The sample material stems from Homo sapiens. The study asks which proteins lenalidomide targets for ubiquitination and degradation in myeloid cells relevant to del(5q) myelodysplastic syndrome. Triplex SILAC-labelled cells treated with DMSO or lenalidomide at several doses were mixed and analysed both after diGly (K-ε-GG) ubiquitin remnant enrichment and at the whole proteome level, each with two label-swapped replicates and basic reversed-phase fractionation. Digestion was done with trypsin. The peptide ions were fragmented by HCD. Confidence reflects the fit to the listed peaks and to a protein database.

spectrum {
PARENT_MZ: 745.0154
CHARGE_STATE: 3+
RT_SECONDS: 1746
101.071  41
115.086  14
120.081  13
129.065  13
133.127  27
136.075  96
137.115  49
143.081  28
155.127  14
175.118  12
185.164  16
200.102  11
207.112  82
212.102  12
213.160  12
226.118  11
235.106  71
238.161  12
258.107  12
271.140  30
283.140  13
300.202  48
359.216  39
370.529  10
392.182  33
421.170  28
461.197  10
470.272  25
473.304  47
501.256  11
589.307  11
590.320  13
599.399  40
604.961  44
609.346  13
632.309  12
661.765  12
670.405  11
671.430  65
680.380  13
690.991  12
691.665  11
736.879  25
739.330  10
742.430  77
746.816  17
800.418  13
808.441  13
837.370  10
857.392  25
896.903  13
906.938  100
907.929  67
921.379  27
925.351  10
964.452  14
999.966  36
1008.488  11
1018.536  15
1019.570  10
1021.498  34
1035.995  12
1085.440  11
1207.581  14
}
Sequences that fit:
  YAADPQDKHWLAEQHHMR: 0.90
Calculated monoisotopic mass: 2232.0283 Da | Intensity explained: 35% | Bond coverage: 8 of 17 | Precursor neutral mass: 2232.024 Da | Stretches of unproven order: Y1-A2, A3-D4, P5-D7, K8-H9, L11-A12, E13-H16
Fragment assignments: 906.938 = y14++; 136.075 = immonium Y; 207.112 = a2+; 235.106 = b2+; 101.071 = immonium Q; 999.966 = y16++; 1021.498 = y8+; 421.170 = b4+; 736.879 = y11++; 964.452 = b16++; 1207.581 = y9+; 175.118 = y1+; 258.107 = int(AAD); 739.330 = p-NH3+++; 837.370 = y6+